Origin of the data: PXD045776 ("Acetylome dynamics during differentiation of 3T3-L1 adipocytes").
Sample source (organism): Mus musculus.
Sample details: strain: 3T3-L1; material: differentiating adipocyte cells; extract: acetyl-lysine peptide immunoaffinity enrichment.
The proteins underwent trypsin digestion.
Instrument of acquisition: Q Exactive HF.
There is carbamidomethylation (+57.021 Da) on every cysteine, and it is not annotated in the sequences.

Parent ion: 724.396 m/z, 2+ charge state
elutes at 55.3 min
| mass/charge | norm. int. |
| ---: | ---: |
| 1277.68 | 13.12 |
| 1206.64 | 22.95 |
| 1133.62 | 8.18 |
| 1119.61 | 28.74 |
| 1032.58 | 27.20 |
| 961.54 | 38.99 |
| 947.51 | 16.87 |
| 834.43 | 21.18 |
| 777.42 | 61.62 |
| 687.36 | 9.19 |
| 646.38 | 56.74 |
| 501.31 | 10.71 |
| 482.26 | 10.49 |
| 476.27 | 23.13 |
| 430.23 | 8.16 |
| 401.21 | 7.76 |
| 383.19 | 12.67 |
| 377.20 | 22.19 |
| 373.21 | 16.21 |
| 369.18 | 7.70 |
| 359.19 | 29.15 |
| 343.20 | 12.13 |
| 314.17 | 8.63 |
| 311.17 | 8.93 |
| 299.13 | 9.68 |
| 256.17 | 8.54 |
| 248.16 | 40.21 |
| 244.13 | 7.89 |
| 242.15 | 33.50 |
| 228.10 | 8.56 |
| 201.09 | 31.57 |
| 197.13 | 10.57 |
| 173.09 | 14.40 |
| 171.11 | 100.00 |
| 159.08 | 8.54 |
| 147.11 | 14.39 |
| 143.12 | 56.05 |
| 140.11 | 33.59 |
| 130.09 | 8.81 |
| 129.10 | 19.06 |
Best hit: VAASSAK[+56.0262]MGLVETK, strong, 90%
Elemental formula: C62H110N16O21S | Protein: Methylglutaconyl-CoA hydratase, mitochondrial (Auh, Q9JLZ3) | Protein positions: 173-186 | Residues the ladder does not order: V1-A2, G9-L10
Peak identities: 129.10 = y1-H2O | 130.09 = y1-NH3 | 143.12 = a2 | 147.11 = y1 | 159.08 = internal AS | 171.11 = b2 | 242.15 = b3 | 248.16 = y2 | 256.17 = internal AK[+56.0262] | 311.17 = b4-H2O | 343.20 = internal SAK[+56.0262] | 359.19 = y3-H2O | 377.20 = y3 | 430.23 = internal SSAK[+56.0262] | 476.27 = y4 | 646.38 = y6 | 777.42 = y7 | 961.54 = y8 | 1032.58 = y9 | 1119.61 = y10 | 1206.64 = y11 | 1277.68 = y12